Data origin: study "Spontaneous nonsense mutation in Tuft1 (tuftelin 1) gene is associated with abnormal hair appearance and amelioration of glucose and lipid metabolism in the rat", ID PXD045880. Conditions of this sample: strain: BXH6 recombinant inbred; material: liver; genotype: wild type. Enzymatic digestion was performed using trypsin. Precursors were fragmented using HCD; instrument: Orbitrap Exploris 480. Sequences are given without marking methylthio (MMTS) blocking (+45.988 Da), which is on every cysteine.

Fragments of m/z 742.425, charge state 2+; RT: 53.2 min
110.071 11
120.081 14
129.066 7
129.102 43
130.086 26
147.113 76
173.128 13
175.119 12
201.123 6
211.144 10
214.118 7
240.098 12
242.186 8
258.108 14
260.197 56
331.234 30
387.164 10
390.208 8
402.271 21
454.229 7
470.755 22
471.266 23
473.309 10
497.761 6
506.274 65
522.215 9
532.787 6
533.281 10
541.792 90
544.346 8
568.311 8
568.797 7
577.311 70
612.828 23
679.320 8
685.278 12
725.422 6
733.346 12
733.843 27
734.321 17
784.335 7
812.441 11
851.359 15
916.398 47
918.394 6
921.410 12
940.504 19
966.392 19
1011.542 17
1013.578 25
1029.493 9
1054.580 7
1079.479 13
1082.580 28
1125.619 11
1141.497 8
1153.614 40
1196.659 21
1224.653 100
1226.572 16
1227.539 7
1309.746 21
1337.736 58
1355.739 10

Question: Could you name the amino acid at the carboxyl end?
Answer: K, lysine.

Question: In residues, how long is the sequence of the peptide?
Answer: It contains 14 residues.

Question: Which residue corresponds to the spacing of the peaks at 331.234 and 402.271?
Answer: The gap comes to 71.037. The residue that fits is alanine (A), residue mass 71.037.

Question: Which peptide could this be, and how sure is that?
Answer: SINRPMLQAAAALK
Confidence in the match: high, 99%

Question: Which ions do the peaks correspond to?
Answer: [(129.102, "y1-H2O+"), (130.086, "y1-NH3+"), (147.113, "y1+"), (173.128, "a2+"), (201.123, "b2+"), (214.118, "int AAA"), (242.186, "y2-H2O+"), (260.197, "y2+"), (331.234, "y3+"), (402.271, "y4+"), (470.755, "b8++"), (471.266, "b4+"), (473.309, "y5+"), (497.761, "b9-NH3++"), (506.274, "b9++"), (532.787, "b10-H2O++"), (533.281, "b10-NH3++"), (541.792, "b10++"), (544.346, "y6+"), (568.797, "b11-NH3++"), (577.311, "b11++"), (612.828, "b12++"), (812.441, "b7+"), (940.504, "b8+"), (1011.542, "b9+"), (1013.578, "y10+"), (1054.580, "a10+"), (1082.580, "b10+"), (1125.619, "a11+"), (1153.614, "b11+"), (1196.659, "a12+"), (1224.653, "b12+"), (1309.746, "a13+"), (1337.736, "b13+")]

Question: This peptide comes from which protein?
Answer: Bifunctional epoxide hydrolase 2 (Ephx2, P80299), residues 100 to 113.

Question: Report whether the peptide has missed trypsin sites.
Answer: No missed cleavages.

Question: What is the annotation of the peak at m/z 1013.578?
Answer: m/z 1013.578 represents y10+, namely the last 10 residues (PMLQAAAALK), charge 1+.

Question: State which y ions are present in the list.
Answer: y1, y2, y3, y4, y5, y6 and y10.